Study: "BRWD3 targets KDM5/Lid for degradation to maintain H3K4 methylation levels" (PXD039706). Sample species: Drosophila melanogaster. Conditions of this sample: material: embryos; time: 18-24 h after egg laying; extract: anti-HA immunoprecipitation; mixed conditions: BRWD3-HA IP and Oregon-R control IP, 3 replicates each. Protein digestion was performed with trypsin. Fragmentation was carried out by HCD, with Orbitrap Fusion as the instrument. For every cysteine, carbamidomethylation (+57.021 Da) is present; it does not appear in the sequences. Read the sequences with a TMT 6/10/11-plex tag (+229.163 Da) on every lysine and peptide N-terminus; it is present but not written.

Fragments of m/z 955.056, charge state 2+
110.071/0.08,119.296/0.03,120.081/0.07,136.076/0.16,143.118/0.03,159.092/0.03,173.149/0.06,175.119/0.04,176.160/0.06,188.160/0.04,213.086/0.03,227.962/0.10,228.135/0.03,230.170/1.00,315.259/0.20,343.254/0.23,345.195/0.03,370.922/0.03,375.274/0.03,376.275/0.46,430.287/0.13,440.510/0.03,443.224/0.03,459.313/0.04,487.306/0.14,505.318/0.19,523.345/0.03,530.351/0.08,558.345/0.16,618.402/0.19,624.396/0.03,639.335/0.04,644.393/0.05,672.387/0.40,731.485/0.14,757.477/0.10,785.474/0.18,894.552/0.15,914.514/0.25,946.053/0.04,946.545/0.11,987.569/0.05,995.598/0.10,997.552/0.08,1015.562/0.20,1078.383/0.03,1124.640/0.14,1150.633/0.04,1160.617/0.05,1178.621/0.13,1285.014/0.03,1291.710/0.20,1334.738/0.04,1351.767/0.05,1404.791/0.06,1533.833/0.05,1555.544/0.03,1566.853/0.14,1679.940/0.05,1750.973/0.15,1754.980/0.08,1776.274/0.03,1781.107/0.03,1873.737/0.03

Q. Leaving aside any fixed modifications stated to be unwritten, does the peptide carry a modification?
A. No.

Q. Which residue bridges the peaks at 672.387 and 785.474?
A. Gap of 113.087 observed, consistent with residue mass 113.084 for leucine or isoleucine (L/I).

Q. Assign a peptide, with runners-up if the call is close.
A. ISGANIETYLLEK
Reliability: secure, 99%

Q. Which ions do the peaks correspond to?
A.
ion	m/z
imm Y	136.08
internal NI	228.14
intact tag	230.17
a1	315.26
b1	343.25
y1	376.28
b2	430.29
a3	459.31
b3	487.31
y2	505.32
a4	530.35
b4	558.35
y3	618.40
a5	644.39
b5	672.39
y4	731.49
a6	757.48
b6	785.47
y5	894.55
b7	914.51
precursor-H2O²⁺	946.05
precursor-NH3²⁺	946.55
a8	987.57
y6	995.60
b8-H2O	997.55
b8	1015.56
y7	1124.64
a9	1150.63
b9-H2O	1160.62
b9	1178.62
b10	1291.71
y9-NH3	1334.74
y9	1351.77
b11	1404.79
b12	1533.83
y12	1566.85

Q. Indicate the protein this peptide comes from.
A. Myosin heavy chain, non-muscle (zip, Q99323), residues 348 to 360; it is shared, with other genes numbering 2.

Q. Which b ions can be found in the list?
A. b1, b2, b3, b4, b5, b6, b7, b8, b9, b10, b11 and b12.

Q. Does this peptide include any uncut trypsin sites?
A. Zero.

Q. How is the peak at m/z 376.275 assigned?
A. m/z 376.275 is y1: the last residue (K), charge 1+.